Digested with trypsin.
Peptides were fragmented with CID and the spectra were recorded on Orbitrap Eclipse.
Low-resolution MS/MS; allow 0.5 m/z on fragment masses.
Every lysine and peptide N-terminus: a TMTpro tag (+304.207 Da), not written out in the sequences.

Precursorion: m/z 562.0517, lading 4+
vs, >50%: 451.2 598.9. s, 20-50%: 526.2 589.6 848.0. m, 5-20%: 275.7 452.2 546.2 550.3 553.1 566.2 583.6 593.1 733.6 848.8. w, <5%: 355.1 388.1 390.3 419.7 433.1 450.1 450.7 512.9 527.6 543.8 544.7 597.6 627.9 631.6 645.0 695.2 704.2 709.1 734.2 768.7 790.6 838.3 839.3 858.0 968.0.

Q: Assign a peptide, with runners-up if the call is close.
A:
* GAIYEGRPNGM(ox)NDVK: 99%

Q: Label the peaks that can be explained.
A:
y2(2+) 275.7
y4(2+) 390.3
b2 433.1
y1 451.2
y1 13C 452.2
y11(3+) 512.9
b7(2+) 526.2
b3 546.2
y2 550.3
b8-NH3(2+) or b8-H2O(2+) 566.2
y8(2+) 597.6
y13-H2O(3+) or b14(3+) 598.9
b9(2+) 631.6
y10(2+) 704.2
b4 709.1
b11(2+) 733.6
y11(2+) 768.7
b13(2+) 848.0